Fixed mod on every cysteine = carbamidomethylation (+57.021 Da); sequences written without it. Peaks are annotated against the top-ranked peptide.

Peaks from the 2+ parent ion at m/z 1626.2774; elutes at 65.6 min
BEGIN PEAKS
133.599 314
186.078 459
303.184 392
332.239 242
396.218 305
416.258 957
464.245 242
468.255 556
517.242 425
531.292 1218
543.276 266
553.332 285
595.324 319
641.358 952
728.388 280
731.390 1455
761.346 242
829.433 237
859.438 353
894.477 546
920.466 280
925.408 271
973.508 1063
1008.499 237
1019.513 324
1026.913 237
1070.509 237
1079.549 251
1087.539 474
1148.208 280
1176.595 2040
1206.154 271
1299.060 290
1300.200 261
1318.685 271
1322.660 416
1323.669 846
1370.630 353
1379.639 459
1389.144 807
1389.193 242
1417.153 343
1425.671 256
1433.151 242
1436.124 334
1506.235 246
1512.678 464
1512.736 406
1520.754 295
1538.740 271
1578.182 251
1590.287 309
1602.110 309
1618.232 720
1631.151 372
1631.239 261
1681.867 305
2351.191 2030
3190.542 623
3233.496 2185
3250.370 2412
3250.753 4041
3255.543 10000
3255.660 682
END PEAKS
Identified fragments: y3 +IQR = 416.258, y4 +D = 531.292, y6 +SI = 731.390, y7 +Y = 894.477, y8 +N = 1008.499, y9 +A = 1079.549, y10 +P = 1176.595, y11 +F = 1323.669, y13 +TN = 1538.740, y27^2 = 1512.678, b6 = 641.358, b7 +S = 728.388, b8 +M = 859.438, b10 +LN(deam) = 1087.539, y13-18 = 1520.754, b10-17 = 1070.509
Likeliest peptide: VQTALQSMLN(deam)GFYDSGTNFPANYSIDIQR
Confidence: medium, 80%
Measured neutral mass: 3250.540 Da

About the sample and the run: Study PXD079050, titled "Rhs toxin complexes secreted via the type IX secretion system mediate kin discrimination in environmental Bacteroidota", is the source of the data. The sample material stems from Chryseobacterium nematophagum. Digestion: trypsin. Data acquired on timsTOF HT.